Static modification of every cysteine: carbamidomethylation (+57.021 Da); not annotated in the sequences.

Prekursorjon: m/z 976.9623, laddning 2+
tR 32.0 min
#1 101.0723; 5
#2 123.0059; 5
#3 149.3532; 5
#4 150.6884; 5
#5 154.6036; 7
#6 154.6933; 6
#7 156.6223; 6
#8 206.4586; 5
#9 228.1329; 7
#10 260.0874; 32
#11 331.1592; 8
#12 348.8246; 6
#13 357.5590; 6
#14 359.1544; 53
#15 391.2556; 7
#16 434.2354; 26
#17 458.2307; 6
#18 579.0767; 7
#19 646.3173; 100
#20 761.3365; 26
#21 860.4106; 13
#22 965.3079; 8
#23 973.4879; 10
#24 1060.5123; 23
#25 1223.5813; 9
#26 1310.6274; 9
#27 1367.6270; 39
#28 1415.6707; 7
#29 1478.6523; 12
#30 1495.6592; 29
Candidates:
1) SGDVVQGSYSLSEPDGTVR (0.99)
Modifications: none | Chemical formula: C81H129N23O33 | Calculated mass: 1951.9123 Da | Bonds covered: 9 of 18 | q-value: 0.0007 | From protein: Cuticle protein (ANN_13470, A0ABQ8TJI4) | Organism: Periplaneta americana | Precursor neutral mass: 1951.910 Da | Residues whose order the peaks leave open: S1-D3, S12-R19
What each peak is: {"VQ internal": 228.1329, "b3": 260.0874, "a4": 331.1592, "b4": 359.1544, "b5": 458.2307, "y8": 860.4106, "y9": 973.4879, "y10": 1060.5123, "y11": 1223.5813, "y12": 1310.6274, "y13": 1367.6270, "y14-NH3": 1478.6523}

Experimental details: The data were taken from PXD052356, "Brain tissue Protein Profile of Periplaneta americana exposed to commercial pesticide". The sample originates from Periplaneta americana. Sample details: material: brain tissue; treatment: commercial pesticide (Laxman Rekha). The sample was digested using trypsin. Instrument: Q Exactive; fragmentation: HCD.